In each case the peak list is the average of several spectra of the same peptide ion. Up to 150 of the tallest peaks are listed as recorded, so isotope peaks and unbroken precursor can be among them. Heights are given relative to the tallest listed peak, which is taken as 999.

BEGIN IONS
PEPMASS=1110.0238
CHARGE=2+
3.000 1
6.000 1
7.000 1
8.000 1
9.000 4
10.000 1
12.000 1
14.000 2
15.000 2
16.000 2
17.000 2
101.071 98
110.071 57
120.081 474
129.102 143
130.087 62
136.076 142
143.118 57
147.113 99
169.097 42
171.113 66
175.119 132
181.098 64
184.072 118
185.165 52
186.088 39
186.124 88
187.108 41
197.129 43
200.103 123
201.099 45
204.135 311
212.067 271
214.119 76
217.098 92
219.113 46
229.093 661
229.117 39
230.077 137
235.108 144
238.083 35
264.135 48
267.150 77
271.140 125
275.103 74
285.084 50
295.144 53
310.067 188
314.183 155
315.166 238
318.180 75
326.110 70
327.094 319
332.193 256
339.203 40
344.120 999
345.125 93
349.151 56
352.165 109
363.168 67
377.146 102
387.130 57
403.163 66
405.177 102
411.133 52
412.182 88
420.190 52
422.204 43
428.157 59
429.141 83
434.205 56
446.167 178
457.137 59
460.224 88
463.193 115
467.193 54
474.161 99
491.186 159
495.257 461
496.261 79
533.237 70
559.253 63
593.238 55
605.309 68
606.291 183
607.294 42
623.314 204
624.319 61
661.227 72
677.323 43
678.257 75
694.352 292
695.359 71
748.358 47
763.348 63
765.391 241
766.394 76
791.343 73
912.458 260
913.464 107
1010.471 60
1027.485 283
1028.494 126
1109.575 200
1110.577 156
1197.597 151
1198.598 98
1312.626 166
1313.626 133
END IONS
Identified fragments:
  147.11 y1 +K
  204.14 y2 +G
  332.19 y3 +Q
  495.26 y4 +Y
  623.31 y5 +Q
  694.35 y6 +A
  765.39 y7 +A
  912.46 y8 +F
  1027.49 y9 +N(+0.98)
  1197.60 y11 +GL
  1312.63 y12 +D
  229.09 b2 +NN
  344.12 b3 +D
  491.19 b4 +F
  129.10 y1-H2O
  130.09 y1-NH3
  186.12 y2-H2O
  187.11 y2-NH3
  314.18 y3-H2O
  315.17 y3-NH3
  606.29 y5-NH3
  677.32 y6-NH3
  748.36 y7-NH3
  212.07 b2-NH3
  326.11 b3-H2O
  327.09 b3-NH3
  474.16 b4-NH3
  678.26 b6-NH3
  791.34 b7-NH3
  201.10 a2
  463.19 a4
  143.12 internal GL-CO
  171.11 internal GL
  186.09 internal QG
  200.10 internal AQ
  219.11 internal FA
  229.12 internal LN(+0.98)
  230.08 internal ND
  267.15 internal FF-CO
  271.14 internal AAQ
  295.14 internal FF
  318.18 internal FGL
  349.15 internal YQG
  352.17 internal FFG
  363.17 internal AQY
  377.15 internal NDF
  405.18 internal N(+0.98)FAA
  420.19 internal QYQ
  434.21 internal AAQY
  467.19 internal DFFG
  101.07 imm(Q)
  120.08 imm(F)
  136.08 imm(Y)
  345.13 b3 iso1
  496.26 y4 iso1
  607.29 y5-NH3 iso1
  624.32 y5 iso1
  695.36 y6 iso1
  766.39 y7 iso1
  913.46 y8 iso1
  1028.49 y9 iso1
  1198.60 y11 iso1
  1313.63 y12 iso1
Peptide: NNDFFGLVDGLN(+0.98)FAAQYQGK
Estimated confidence: secure, 99%
Runners-up: none
Chemical formula: C101H143N25O32
Theoretical neutral mass: 2218.0331 Da
Intensity explained: 77%
Bond coverage: 14 of 19
Source protein: Putative outer membrane porin protein NmpC (nmpC, P21420)
Organism: Escherichia coli
Residues whose order the peaks leave open: F5-V8, G10-L11

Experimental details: Material from Escherichia coli was analysed. Fragmented using HCD.